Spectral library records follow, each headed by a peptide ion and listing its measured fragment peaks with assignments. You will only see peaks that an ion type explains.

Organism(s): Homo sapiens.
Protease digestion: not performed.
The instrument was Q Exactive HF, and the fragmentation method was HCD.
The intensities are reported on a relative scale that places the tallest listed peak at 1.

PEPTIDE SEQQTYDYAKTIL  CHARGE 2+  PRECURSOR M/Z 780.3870
```text
1) m/z:132.102 | abundance:0.196 | label:y1
2) m/z:136.076 | abundance:0.320 | label:imm Y
3) m/z:189.087 | abundance:0.766 | label:a2
4) m/z:199.071 | abundance:0.083 | label:b2-H2O
5) m/z:217.082 | abundance:1.000 | label:b2
6) m/z:245.186 | abundance:0.265 | label:y2
7) m/z:325.224 | abundance:0.076 | label:int(KTI-H2O)
8) m/z:327.130 | abundance:0.140 | label:b3-H2O
9) m/z:340.161 | abundance:0.129 | label:int(QQT-H2O)
10) m/z:343.235 | abundance:0.069 | label:int(KTI)
11) m/z:345.141 | abundance:0.491 | label:b3
12) m/z:350.135 | abundance:0.096 | label:int(DYA)
13) m/z:358.172 | abundance:0.127 | label:int(QQT)
14) m/z:363.203 | abundance:0.105 | label:int(YAK)
15) m/z:380.146 | abundance:0.199 | label:int(TYD)
16) m/z:442.160 | abundance:0.148 | label:int(YDY)
17) m/z:464.253 | abundance:0.087 | label:int(YAKT)
18) m/z:473.200 | abundance:0.208 | label:b4
19) m/z:474.329 | abundance:0.443 | label:y4
20) m/z:478.230 | abundance:0.103 | label:int(DYAK)
21) m/z:508.208 | abundance:0.073 | label:int(QTYD)
22) m/z:513.199 | abundance:0.144 | label:int(YDYA)
23) m/z:545.366 | abundance:0.193 | label:y5
24) m/z:556.238 | abundance:0.152 | label:b5-H2O
25) m/z:574.246 | abundance:0.188 | label:b5
26) m/z:649.287 | abundance:0.080 | label:b11-H2O++
27) m/z:663.340 | abundance:0.155 | label:y11-H2O++
28) m/z:708.429 | abundance:0.118 | label:y6
29) m/z:719.302 | abundance:0.102 | label:b6-H2O
30) m/z:823.457 | abundance:0.148 | label:y7
31) m/z:986.519 | abundance:0.142 | label:y8
32) m/z:1068.427 | abundance:0.074 | label:b9-H2O
33) m/z:1086.440 | abundance:0.085 | label:b9
34) m/z:1087.572 | abundance:0.205 | label:y9
35) m/z:1297.564 | abundance:0.173 | label:b11-H2O
36) m/z:1315.578 | abundance:0.207 | label:b11
```
Match probability: 0.99

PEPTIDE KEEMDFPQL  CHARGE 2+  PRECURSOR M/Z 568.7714
```text
1) m/z:84.045 | abundance:0.290 | label:imm E-H2O
2) m/z:84.081 | abundance:0.905 | label:imm K-NH3
3) m/z:86.097 | abundance:1.000 | label:imm L/I
4) m/z:88.040 | abundance:0.034 | label:imm D
5) m/z:101.072 | abundance:0.103 | label:imm Q
6) m/z:101.108 | abundance:0.025 | label:a1
7) m/z:102.056 | abundance:0.174 | label:imm E
8) m/z:104.053 | abundance:0.041 | label:imm M
9) m/z:120.081 | abundance:0.319 | label:imm F
10) m/z:132.102 | abundance:0.372 | label:y1
11) m/z:240.134 | abundance:0.056 | label:b2-H2O
12) m/z:242.150 | abundance:0.054 | label:y2-H2O
13) m/z:243.134 | abundance:0.085 | label:y2-NH3
14) m/z:258.145 | abundance:0.051 | label:b2
15) m/z:260.161 | abundance:0.065 | label:y2
16) m/z:340.187 | abundance:0.230 | label:y3-NH3
17) m/z:357.214 | abundance:0.161 | label:y3
18) m/z:360.159 | abundance:0.044 | label:int(DFP)
19) m/z:387.188 | abundance:0.027 | label:b3
20) m/z:518.230 | abundance:0.039 | label:b4
21) m/z:615.245 | abundance:0.043 | label:b5-H2O
22) m/z:633.256 | abundance:0.084 | label:b5
23) m/z:752.330 | abundance:0.041 | label:a6
24) m/z:762.315 | abundance:0.052 | label:b6-H2O
25) m/z:780.324 | abundance:0.298 | label:b6
26) m/z:1005.439 | abundance:0.029 | label:b8
```
Match probability: 0.99

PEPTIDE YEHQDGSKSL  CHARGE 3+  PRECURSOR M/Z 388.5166
```text
1) m/z:84.045 | abundance:0.077 | label:imm E-H2O
2) m/z:84.081 | abundance:0.224 | label:imm K-NH3
3) m/z:86.097 | abundance:0.450 | label:imm L/I
4) m/z:88.040 | abundance:0.020 | label:imm D
5) m/z:101.071 | abundance:0.050 | label:imm Q
6) m/z:102.055 | abundance:0.062 | label:imm E
7) m/z:110.072 | abundance:0.224 | label:imm H
8) m/z:132.102 | abundance:0.157 | label:y1
9) m/z:136.076 | abundance:1.000 | label:imm Y
10) m/z:201.123 | abundance:0.047 | label:y2-H2O
11) m/z:219.134 | abundance:0.120 | label:y2
12) m/z:265.119 | abundance:0.041 | label:a2
13) m/z:347.229 | abundance:0.027 | label:y3
14) m/z:377.158 | abundance:0.030 | label:int(EHQ-H2O)
15) m/z:395.168 | abundance:0.028 | label:int(EHQ)
16) m/z:430.173 | abundance:0.044 | label:b3
17) m/z:436.216 | abundance:0.039 | label:y8++
18) m/z:491.283 | abundance:0.038 | label:y5
19) m/z:491.734 | abundance:0.048 | label:y9-H2O++
20) m/z:500.739 | abundance:0.020 | label:y9++
21) m/z:510.194 | abundance:0.017 | label:int(EHQD)
22) m/z:606.310 | abundance:0.025 | label:y6
23) m/z:717.341 | abundance:0.032 | label:y7-NH3
24) m/z:734.370 | abundance:0.018 | label:y7
```
Match probability: 0.99

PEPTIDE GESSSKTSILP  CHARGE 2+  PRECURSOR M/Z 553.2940
```text
1) m/z:84.045 | abundance:0.106 | label:imm E-H2O
2) m/z:84.081 | abundance:0.189 | label:imm K-NH3
3) m/z:86.097 | abundance:0.562 | label:imm L/I
4) m/z:102.055 | abundance:0.089 | label:imm E
5) m/z:116.071 | abundance:1.000 | label:y1
6) m/z:159.077 | abundance:0.056 | label:a2
7) m/z:171.077 | abundance:0.012 | label:int(TS-H2O)
8) m/z:173.129 | abundance:0.027 | label:int(SI-CO)
9) m/z:187.072 | abundance:0.075 | label:b2
10) m/z:189.087 | abundance:0.023 | label:int(TS)
11) m/z:201.124 | abundance:0.022 | label:int(SI)
12) m/z:216.134 | abundance:0.018 | label:int(SK)
13) m/z:217.082 | abundance:0.020 | label:int(ES)
14) m/z:229.155 | abundance:0.091 | label:y2
15) m/z:274.104 | abundance:0.012 | label:b3
16) m/z:284.160 | abundance:0.013 | label:int(TSI-H2O)
17) m/z:302.174 | abundance:0.022 | label:int(TSI)
18) m/z:430.157 | abundance:0.013 | label:b5-H2O
19) m/z:448.168 | abundance:0.012 | label:b5
20) m/z:576.262 | abundance:0.031 | label:b6
21) m/z:677.312 | abundance:0.017 | label:b7
22) m/z:746.332 | abundance:0.019 | label:b8-H2O
23) m/z:764.348 | abundance:0.035 | label:b8
24) m/z:849.430 | abundance:0.015 | label:a9
25) m/z:859.414 | abundance:0.057 | label:b9-H2O
26) m/z:877.426 | abundance:0.071 | label:b9
27) m/z:962.518 | abundance:0.011 | label:a10
28) m/z:972.499 | abundance:0.012 | label:b10-H2O
29) m/z:990.518 | abundance:0.027 | label:b10
```
Match probability: 0.99

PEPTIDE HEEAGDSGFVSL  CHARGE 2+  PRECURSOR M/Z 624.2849
```text
1) m/z:86.097 | abundance:0.528 | label:imm L/I
2) m/z:101.071 | abundance:0.144 | label:int(AG-CO)
3) m/z:102.056 | abundance:0.165 | label:imm E
4) m/z:110.072 | abundance:0.209 | label:imm H
5) m/z:120.081 | abundance:0.925 | label:imm F
6) m/z:129.066 | abundance:0.037 | label:int(AG)
7) m/z:132.102 | abundance:0.386 | label:y1
8) m/z:159.113 | abundance:0.047 | label:int(VS-CO)
9) m/z:169.098 | abundance:0.038 | label:int(VS-H2O)
10) m/z:173.092 | abundance:0.035 | label:int(EA-CO)
11) m/z:177.103 | abundance:0.030 | label:int(GF-CO)
12) m/z:187.108 | abundance:0.200 | label:int(VS)
13) m/z:201.087 | abundance:0.023 | label:int(EA)
14) m/z:201.124 | abundance:0.127 | label:y2-H2O
15) m/z:205.098 | abundance:0.021 | label:int(GF)
16) m/z:219.134 | abundance:1.000 | label:y2
17) m/z:244.093 | abundance:0.021 | label:int(AGD)
18) m/z:258.109 | abundance:0.023 | label:int(EAG)
19) m/z:267.109 | abundance:0.109 | label:b2
20) m/z:318.203 | abundance:0.050 | label:y3
21) m/z:330.130 | abundance:0.025 | label:int(EEA)
22) m/z:354.634 | abundance:0.064 | label:b7-H2O++
23) m/z:378.141 | abundance:0.025 | label:b3-H2O
24) m/z:383.144 | abundance:0.056 | label:b8-H2O++
25) m/z:396.151 | abundance:0.053 | label:b3
26) m/z:467.189 | abundance:0.045 | label:b4
27) m/z:524.211 | abundance:0.024 | label:b5
28) m/z:621.226 | abundance:0.029 | label:b6-H2O
29) m/z:639.238 | abundance:0.091 | label:b6
30) m/z:708.260 | abundance:0.023 | label:b7-H2O
31) m/z:726.268 | abundance:0.056 | label:b7
32) m/z:765.282 | abundance:0.084 | label:b8-H2O
33) m/z:783.292 | abundance:0.457 | label:b8
34) m/z:902.365 | abundance:0.157 | label:a9
35) m/z:912.347 | abundance:0.065 | label:b9-H2O
36) m/z:930.360 | abundance:0.586 | label:b9
37) m/z:1001.430 | abundance:0.043 | label:a10
38) m/z:1011.419 | abundance:0.023 | label:b10-H2O
39) m/z:1029.430 | abundance:0.143 | label:b10
```
Match probability: 0.99

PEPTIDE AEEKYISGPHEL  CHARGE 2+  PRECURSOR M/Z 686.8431
```text
1) m/z:102.056 | abundance:0.231 | label:imm E
2) m/z:110.072 | abundance:0.572 | label:imm H
3) m/z:136.076 | abundance:0.212 | label:imm Y
4) m/z:145.061 | abundance:0.083 | label:int(SG)
5) m/z:155.082 | abundance:0.149 | label:int(GP)
6) m/z:173.092 | abundance:0.557 | label:a2
7) m/z:201.087 | abundance:0.986 | label:b2
8) m/z:235.119 | abundance:0.132 | label:int(PH)
9) m/z:240.135 | abundance:1.000 | label:int(EK-H2O)
10) m/z:243.134 | abundance:0.310 | label:y2-H2O
11) m/z:258.146 | abundance:0.253 | label:int(EK)
12) m/z:267.109 | abundance:0.096 | label:int(HE)
13) m/z:292.141 | abundance:0.061 | label:int(GPH)
14) m/z:330.130 | abundance:0.253 | label:b3
15) m/z:379.173 | abundance:0.145 | label:int(SGPH)
16) m/z:398.206 | abundance:0.231 | label:y3
17) m/z:403.198 | abundance:0.063 | label:int(EKY-H2O)
18) m/z:421.182 | abundance:0.068 | label:int(GPHE)
19) m/z:421.209 | abundance:0.113 | label:int(EKY)
20) m/z:440.215 | abundance:0.053 | label:b4-H2O
21) m/z:458.225 | abundance:0.132 | label:b4
22) m/z:495.258 | abundance:0.220 | label:y4
23) m/z:522.280 | abundance:0.113 | label:y9++
24) m/z:522.783 | abundance:0.136 | label:y9++ M+1
25) m/z:552.279 | abundance:0.340 | label:y5
26) m/z:556.773 | abundance:0.356 | label:b10++
27) m/z:577.797 | abundance:0.137 | label:y10-H2O++
28) m/z:586.804 | abundance:0.177 | label:y10++
29) m/z:593.297 | abundance:0.101 | label:a5
30) m/z:603.278 | abundance:0.213 | label:b5-H2O
31) m/z:621.292 | abundance:0.787 | label:b5
32) m/z:639.311 | abundance:0.738 | label:y6
33) m/z:677.833 | abundance:0.149 | label:parent-H2O++
34) m/z:706.377 | abundance:0.062 | label:a6
35) m/z:734.374 | abundance:0.212 | label:b6
36) m/z:752.395 | abundance:0.455 | label:y7
37) m/z:878.429 | abundance:0.125 | label:b8
38) m/z:915.458 | abundance:0.733 | label:y8
39) m/z:1043.553 | abundance:0.183 | label:y9
40) m/z:1172.594 | abundance:0.121 | label:y10
```
Match probability: 0.99